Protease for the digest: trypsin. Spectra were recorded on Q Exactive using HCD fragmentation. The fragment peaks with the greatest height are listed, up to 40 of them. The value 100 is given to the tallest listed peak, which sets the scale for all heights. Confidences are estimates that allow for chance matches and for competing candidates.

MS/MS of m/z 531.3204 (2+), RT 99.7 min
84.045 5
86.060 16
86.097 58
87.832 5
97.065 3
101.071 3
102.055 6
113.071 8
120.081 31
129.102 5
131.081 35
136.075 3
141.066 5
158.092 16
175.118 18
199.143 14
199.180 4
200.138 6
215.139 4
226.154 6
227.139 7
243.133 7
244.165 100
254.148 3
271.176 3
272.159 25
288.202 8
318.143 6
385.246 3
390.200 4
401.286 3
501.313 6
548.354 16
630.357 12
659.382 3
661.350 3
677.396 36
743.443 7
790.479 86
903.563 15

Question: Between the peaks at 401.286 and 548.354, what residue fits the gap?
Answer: For a gap of 147.068, the match is phenylalanine (F), with residue mass 147.068.

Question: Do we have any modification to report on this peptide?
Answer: Yes. On the peptide: carbamidomethylation on the N-terminus.

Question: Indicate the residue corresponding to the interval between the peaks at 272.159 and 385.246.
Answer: Gap: 113.087 | Match: leucine or isoleucine (L/I) | Residue mass: 113.084

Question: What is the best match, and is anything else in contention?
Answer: (+57.02)-TLIEFLLR, 0.85; alternatively other, 0.15

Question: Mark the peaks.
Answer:
- imm E-H2O, 84.045
- imm L/I, 86.097
- imm E, 102.055
- imm F, 120.081
- a1, 131.081
- y1-NH3, 158.092
- y1, 175.118
- int. IE-CO, 215.139
- int. IE, 243.133
- a2, 244.165
- b2-H2O, 254.148
- y2-NH3, 271.176
- b2, 272.159
- y2, 288.202
- b3, 385.246
- int. IEF, 390.200
- y3, 401.286
- y4, 548.354
- y5-H2O, 659.382
- b5, 661.350
- y5, 677.396
- y6, 790.479
- y7, 903.563

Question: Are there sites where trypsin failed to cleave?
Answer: No missed sites.

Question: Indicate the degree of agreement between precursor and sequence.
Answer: -1.7 ppm, based on a calculated m/z of 531.3213.